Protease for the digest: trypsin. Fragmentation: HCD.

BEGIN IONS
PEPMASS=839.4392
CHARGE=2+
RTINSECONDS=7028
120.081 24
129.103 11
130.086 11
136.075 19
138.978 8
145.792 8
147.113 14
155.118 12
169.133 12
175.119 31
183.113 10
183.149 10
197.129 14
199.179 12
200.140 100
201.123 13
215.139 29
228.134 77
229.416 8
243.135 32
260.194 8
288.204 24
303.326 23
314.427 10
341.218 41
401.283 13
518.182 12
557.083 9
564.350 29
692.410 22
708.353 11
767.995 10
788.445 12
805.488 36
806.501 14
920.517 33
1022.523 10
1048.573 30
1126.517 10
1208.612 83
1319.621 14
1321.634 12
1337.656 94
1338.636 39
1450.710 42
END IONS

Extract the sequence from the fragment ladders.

With a charge of 2+, the precursor at m/z 839.4392 amounts to 1676.864 Da as a neutral molecule.

y series, C-terminal residue first, counted from water plus a proton (19.018):
y1 175.119: +156.101 = R
y2 288.204: +113.085 = L/I
y3 401.283: +113.079 = L/I
y4 564.350: +163.067 = Y
y5 692.410: +128.060 = Q
y6 805.488: +113.078 = L/I
y7 920.517: +115.029 = D
y8 1048.573: +128.056 = Q
y9 1208.612: +160.039 = C(+57.02)
y10 1337.656: +129.044 = E
End of the y ladder to MH+: 340.22 = a stretch that the mass alone does not identify

From a start of one proton (1.007), the b ions read from the N-terminal end:
b2 228.134: +227.127 = a gap, perhaps A + R, or L/I + N, or Q + V
b3 341.218: +113.084 = L/I

Result: [gap 227.127]LEC[Carbamidomethyl]QDLQYLLR, incomplete where a mass is shown. Mass does not tell L from I, so L stands for either.

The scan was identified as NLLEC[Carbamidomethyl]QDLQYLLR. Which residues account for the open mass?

- NL: calculated 227.127, observed 227.127
Its calculated mass is 1676.856 Da, and the precursor gives 1676.864.

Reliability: 0.99
Peak identities:
| m/z | ion |
|---|---|
| 175.119 | y1 |
| 288.204 | y2 |
| 401.283 | y3 |
| 564.350 | y4 |
| 692.410 | y5 |
| 805.488 | y6 |
| 920.517 | y7 |
| 1048.573 | y8 |
| 1208.612 | y9 |
| 1337.656 | y10 |
| 1450.710 | y11 |
| 228.134 | b2 |
| 341.218 | b3 |
| 1319.621 | y10-H2O |
| 200.140 | a2 |
| 215.139 | internal LE-CO |
| 243.135 | internal LE |
| 136.075 | Y immonium |